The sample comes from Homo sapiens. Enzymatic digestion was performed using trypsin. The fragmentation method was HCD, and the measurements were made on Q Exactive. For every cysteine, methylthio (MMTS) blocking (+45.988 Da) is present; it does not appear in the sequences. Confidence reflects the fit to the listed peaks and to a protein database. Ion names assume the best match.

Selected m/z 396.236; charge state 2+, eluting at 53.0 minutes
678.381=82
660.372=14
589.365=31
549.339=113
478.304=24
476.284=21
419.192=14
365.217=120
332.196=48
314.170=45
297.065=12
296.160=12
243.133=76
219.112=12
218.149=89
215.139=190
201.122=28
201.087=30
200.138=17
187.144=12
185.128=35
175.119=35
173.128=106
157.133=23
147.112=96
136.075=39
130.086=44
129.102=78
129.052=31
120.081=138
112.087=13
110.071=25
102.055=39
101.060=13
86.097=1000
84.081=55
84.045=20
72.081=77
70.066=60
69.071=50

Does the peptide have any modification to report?
None to report.

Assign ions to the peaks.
{"147.112": "y_1", "218.149": "y_2", "365.217": "y_3", "478.304": "y_4", "549.339": "y_5", "678.381": "y_6", "243.133": "b_2", "314.170": "b_3", "129.102": "y_1-H2O", "130.086": "y_1-NH3", "200.138": "y_2-H2O", "201.122": "y_2-NH3", "660.372": "y_6-H2O", "296.160": "b_3-H2O", "215.139": "a_2", "157.133": "int. AI-CO", "185.128": "int. AI", "201.087": "int. EA", "219.112": "int. FA", "332.196": "int. AIF", "84.045": "immonium E-H2O", "84.081": "immonium K-NH3", "86.097": "immonium L/I", "102.055": "immonium E", "120.081": "immonium F"}

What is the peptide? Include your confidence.
IEAIFAK (prob. 99%)